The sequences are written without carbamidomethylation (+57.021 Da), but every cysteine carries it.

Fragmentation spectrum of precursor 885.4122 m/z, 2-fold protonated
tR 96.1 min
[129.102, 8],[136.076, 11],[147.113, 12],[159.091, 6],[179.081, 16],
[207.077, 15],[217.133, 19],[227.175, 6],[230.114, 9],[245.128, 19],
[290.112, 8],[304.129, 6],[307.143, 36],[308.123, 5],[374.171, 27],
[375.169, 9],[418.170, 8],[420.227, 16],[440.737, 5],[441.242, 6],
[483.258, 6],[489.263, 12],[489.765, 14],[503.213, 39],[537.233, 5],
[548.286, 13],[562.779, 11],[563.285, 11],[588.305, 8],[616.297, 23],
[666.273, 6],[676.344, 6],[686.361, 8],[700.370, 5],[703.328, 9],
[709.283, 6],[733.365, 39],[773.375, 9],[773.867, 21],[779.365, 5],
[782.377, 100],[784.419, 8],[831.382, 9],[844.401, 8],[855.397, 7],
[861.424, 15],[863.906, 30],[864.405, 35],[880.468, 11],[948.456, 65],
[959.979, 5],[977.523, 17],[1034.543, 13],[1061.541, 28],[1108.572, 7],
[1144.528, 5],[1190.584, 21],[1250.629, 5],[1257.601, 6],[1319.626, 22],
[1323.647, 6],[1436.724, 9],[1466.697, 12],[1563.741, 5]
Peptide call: [+43.0058]-YPFEELSQGQQLCK [near certain, 99%]
Chemical formula: C77H116N20O26S
Share of listed intensity explained: 66%
Bonds covered: 13 of 13
Residues whose order the peaks leave open: none
What each peak is: 129.10 [y1-H2O]; 136.08 [Y immonium]; 147.11 [y1]; 179.08 [a1]; 207.08 [b1]; 217.13 [int PF-CO]; 245.13 [int PF]; 304.13 [b2]; 307.14 [y2]; 374.17 [int PFE]; 420.23 [y3]; 503.21 [int PFEE]; 548.29 [y4]; 616.30 [int PFEEL]; 676.34 [y5]; 703.33 [int PFEELS]; 709.28 [b5]; 733.37 [y6]; 773.38 [y13-H2O++]; 773.87 [y13-NH3++]; 782.38 [y13++]; 844.40 [y7-NH3]; 861.42 [y7]; 948.46 [y8]; 1061.54 [y9]; 1190.58 [y10]; 1319.63 [y11]; 1466.70 [y12]; 1563.74 [y13]

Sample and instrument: Sample: Homo sapiens. The sample: strain: U2OS; treatment: hydroxyurea; time: 2 h; extract: His10-SUMO-2 conjugate purification (denaturing). Peptides were produced with trypsin as the protease. These are HCD spectra.